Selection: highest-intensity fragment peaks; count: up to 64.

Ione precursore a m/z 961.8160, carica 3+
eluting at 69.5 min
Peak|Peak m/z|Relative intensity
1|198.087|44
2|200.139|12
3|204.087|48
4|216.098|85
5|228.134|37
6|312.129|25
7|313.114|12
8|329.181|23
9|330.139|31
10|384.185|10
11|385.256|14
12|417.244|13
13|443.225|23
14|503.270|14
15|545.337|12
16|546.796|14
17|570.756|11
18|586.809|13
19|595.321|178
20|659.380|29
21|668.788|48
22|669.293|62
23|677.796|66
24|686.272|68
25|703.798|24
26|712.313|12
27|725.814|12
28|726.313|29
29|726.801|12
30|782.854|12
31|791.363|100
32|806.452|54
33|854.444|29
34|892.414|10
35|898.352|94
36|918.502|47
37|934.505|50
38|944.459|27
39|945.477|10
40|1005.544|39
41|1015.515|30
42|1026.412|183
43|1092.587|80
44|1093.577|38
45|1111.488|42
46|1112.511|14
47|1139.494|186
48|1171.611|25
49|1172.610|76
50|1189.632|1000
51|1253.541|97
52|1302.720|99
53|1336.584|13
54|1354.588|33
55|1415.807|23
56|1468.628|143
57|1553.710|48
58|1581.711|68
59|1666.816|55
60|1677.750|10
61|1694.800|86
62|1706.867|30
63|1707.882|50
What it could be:
* (ac)-AADDDRPDQINTNLLPSAQFNKLER (0.99)
Calculated monoisotopic mass: 2882.4159 Da; Matched intensity: 87%; Backbone bonds with an ion: 16 of 24; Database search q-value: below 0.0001; From protein: NADH dehydrogenase [ubiquinone] 1 beta subcomplex subunit 10 (DPMN_024035, A0A9D4RBX6); Residues: 2-26; Organism: Dreissena polymorpha; Neutral mass: 2882.426 Da; Order not fixed by the main ion series: A1-R6, P7-D8, L23-R25
Annotated peaks:
198.087 → int(NT-H2O)
200.139 → int(IN-CO)
216.098 → int(NT)
228.134 → int(IN)
312.129 → int(NTN-H2O)
329.181 → int(INT)
330.139 → int(NTN)
384.185 → int(PSAQ)
417.244 → y3
443.225 → int(INTN)
503.270 → y8 2+
545.337 → y4
546.796 → y9 2+
586.809 → y10-NH3 2+
595.321 → y10 2+
659.380 → y5
668.788 → b12-H2O 2+
669.293 → b12-NH3 2+
677.796 → b12 2+
686.272 → b6
725.814 → b13-H2O 2+
726.313 → b13-NH3 2+
782.854 → b14-NH3 2+
791.363 → b14 2+
806.452 → y6
898.352 → b8
934.505 → y7
1005.544 → y8
1026.412 → b9
1092.587 → y9
1139.494 → b10
1171.611 → y10-H2O
1172.610 → y10-NH3
1189.632 → y10
1253.541 → b11
1302.720 → y11
1336.584 → b12-H2O
1354.588 → b12
1415.807 → y12
1468.628 → b13
1553.710 → a14
1581.711 → b14
1677.750 → b15-NH3
1694.800 → b15

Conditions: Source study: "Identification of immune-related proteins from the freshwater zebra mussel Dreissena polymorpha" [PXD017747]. Source organism: Dreissena polymorpha. Proteolysis: trypsin. The peptides were measured on Q Exactive HF.